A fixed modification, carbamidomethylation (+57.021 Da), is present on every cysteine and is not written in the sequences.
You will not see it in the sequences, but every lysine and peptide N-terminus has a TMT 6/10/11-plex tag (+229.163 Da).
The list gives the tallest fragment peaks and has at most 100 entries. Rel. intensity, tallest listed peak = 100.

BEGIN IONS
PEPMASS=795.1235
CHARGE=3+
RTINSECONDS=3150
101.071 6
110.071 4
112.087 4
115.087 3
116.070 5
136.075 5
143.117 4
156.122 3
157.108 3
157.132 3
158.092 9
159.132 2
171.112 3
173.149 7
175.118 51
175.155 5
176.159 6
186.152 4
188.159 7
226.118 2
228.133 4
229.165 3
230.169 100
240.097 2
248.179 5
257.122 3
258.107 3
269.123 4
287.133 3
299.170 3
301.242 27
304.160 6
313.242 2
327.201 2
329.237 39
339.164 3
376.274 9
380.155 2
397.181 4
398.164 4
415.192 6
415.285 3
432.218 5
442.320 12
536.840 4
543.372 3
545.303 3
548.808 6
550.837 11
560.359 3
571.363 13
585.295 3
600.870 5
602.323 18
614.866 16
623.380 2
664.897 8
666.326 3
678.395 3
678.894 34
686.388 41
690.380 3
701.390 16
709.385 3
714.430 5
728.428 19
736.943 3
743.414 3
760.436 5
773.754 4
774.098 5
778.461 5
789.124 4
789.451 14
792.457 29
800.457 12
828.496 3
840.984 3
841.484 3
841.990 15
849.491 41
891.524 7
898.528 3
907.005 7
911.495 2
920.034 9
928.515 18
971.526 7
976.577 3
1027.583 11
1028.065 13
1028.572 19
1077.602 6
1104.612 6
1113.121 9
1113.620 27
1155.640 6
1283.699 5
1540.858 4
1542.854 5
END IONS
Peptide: VLEDGKQQVQVVGLQER - 0.99
Mods: only the fixed ones | Formula: C98[13C]8H181N27[15N]2O32 | Precursor mass error: -6.3 ppm | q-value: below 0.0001 | Protein match: Kinesin-like protein KIF2A (Kif2a, P28740) | Protein positions: 385-401 | Protein's organism: Mus musculus | Order not fixed by the main ion series: none
Fragment assignments: 101.071 -> imm. Q | 112.087 -> imm. R-NH3 | 143.117 -> internal GL-CO | 157.108 -> y1-H2O | 158.092 -> y1-NH3 | 171.112 -> internal GL | 175.118 -> y1 | 228.133 -> internal QV | 230.169 -> cleaved tag | 240.097 -> internal QE-H2O | 257.122 -> internal QQ | 258.107 -> internal QE | 287.133 -> y2-NH3 | 299.170 -> internal GLQ | 301.242 -> a1 | 304.160 -> y2 | 327.201 -> internal VQV | 329.237 -> b1 | 415.192 -> y3-NH3 | 415.285 -> internal GK | 432.218 -> y3 | 442.320 -> b2 | 543.372 -> a3 | 545.303 -> y4 | 550.837 -> b6++ | 571.363 -> b3 | 585.295 -> y5-NH3 | 602.323 -> y5 | 614.866 -> b7++ | 678.894 -> b8++ | 686.388 -> b4 | 701.390 -> y6 | 728.428 -> b9++ | 743.414 -> b5 | 789.124 -> precursor-H2O+++ | 789.451 -> precursor-NH3+++ | 792.457 -> b10++ | 800.457 -> y7 | 840.984 -> y13-NH3++ | 841.484 -> y13-NH3++ isotope | 841.990 -> b11++ | 849.491 -> y13++ | 891.524 -> b12++ | 907.005 -> y14++ | 911.495 -> y8-NH3 | 920.034 -> b13++ | 928.515 -> y8 | 971.526 -> y15++ | 976.577 -> b14++ | 1027.583 -> y9 | 1028.065 -> y16++ | 1028.572 -> y16++ isotope | 1155.640 -> y10 | 1283.699 -> y11

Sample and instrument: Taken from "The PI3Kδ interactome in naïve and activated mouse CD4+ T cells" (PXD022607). In terms of species, the sample is from Mus musculus. Conditions of this sample: material: CD4+ T cell blasts; extract: streptavidin affinity purification; mixed: p110δ-AviTag vs control pull-down, unstimulated vs TCR-stimulated. The proteins underwent trypsin digestion. Recorded with HCD fragmentation (instrument: Q Exactive Plus).